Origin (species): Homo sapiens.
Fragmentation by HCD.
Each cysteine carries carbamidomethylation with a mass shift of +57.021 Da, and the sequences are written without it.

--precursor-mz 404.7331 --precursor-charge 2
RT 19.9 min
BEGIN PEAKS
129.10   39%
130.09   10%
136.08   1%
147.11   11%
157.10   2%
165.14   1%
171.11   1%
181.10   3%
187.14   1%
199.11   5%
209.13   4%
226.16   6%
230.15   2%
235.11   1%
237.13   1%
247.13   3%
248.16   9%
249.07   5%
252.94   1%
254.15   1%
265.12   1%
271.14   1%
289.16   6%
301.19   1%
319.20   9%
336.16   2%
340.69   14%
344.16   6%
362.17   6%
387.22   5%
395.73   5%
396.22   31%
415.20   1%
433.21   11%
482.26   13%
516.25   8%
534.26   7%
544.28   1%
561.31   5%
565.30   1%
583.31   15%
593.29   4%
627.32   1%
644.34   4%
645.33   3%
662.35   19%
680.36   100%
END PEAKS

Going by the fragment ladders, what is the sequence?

Precursor m/z 404.7331 at 2+ works out to 807.452 Da neutral mass.

y ladder from the C-terminus, baseline water + proton = 19.018:
y1 147.11: +128.09 = K
y2 248.16: +101.05 = T
y3 319.20: +71.04 = A
y4 482.26: +163.06 = Y
y5 583.31: +101.05 = T
y6 680.36: +97.05 = P
How far from the last y ion to MH+? 128.10 = K

The b series is read from the N-terminus and starts from a proton (1.007):
b2 226.16: +225.15 = a gap that may be K + P (this step gives no order)
b(n) 561.31: +335.15 = a gap (residues unknown)
b(n) 662.35: +101.04 = T
What remains between the final b ion and the whole peptide (MH+, less water)? 128.10 = K

The peptide assignment is KPTYATK, for which the calculated mass is 807.449 Da.

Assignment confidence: 99%
Fragment annotation: 129.10: y1-H2O; 130.09: y1-NH3; 136.08: imm(Y); 147.11: y1; 171.11: int. PT-CO; 181.10: int. PT-H2O; 199.11: int. PT; 209.13: b2-NH3; 226.16: b2; 230.15: y2-H2O; 235.11: int. YA; 237.13: b4-NH3^2; 248.16: y2; 265.12: int. TY; 301.19: y3-H2O; 319.20: y3; 336.16: int. TYA; 340.69: y6^2; 344.16: int. PTY-H2O; 362.17: int. PTY; 395.73: prec-H2O^2; 396.22: prec-NH3^2; 433.21: int. PTYA; 482.26: y4; 534.26: int. PTYAT; 544.28: b5-NH3; 561.31: b5; 565.30: y5-H2O; 583.31: y5; 644.34: b6-H2O; 645.33: b6-NH3; 662.35: b6; 680.36: y6